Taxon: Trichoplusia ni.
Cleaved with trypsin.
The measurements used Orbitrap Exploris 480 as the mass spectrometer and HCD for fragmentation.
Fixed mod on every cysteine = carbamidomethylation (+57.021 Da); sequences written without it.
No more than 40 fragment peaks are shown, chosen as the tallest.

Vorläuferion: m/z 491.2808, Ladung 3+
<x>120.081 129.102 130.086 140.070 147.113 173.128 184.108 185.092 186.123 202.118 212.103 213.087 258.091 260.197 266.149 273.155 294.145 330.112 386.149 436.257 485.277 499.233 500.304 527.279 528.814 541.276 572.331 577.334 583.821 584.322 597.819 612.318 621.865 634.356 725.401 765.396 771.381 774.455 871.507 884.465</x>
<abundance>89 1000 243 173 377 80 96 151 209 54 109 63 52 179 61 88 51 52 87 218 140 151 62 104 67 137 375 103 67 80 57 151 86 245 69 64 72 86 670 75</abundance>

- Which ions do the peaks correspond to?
  y1-H2O = 129.102 | y1-NH3 = 130.086 | y1 = 147.113 | int(GK) = 186.123 | a2 = 202.118 | b2-H2O = 212.103 | b2-NH3 = 213.087 | int(PC) = 258.091 | y2 = 260.197 | int(SGK) = 273.155 | int(PCQ) = 386.149 | y7 2+ = 436.257 | precursor-H2O 3+ = 485.277 | int(PCQL) = 499.233 | y8 2+ = 500.304 | y9 2+ = 528.814 | b10-H2O 2+ = 541.276 | y10 2+ = 572.331 | b11-H2O 2+ = 597.819 | int(PCQLI) = 612.318 | y11 2+ = 621.865 | int(PCQLII) = 725.401 | y6 = 774.455 | y7 = 871.507

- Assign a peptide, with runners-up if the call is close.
  1) QTVSGKPCQLIIK | 99%

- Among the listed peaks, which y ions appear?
  y1, y2, y6, y7, y8, y9, y10 and y11.

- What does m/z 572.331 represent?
  The peak at m/z 572.331 is y10 2+: the last 10 residues (SGKPCQLIIK), charge 2+.

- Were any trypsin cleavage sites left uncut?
  There are none.

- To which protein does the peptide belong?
  BRCA2-interacting transcriptional repressor EMSY (LOC113493186, A0A7E5VEX5), residues 391 to 403.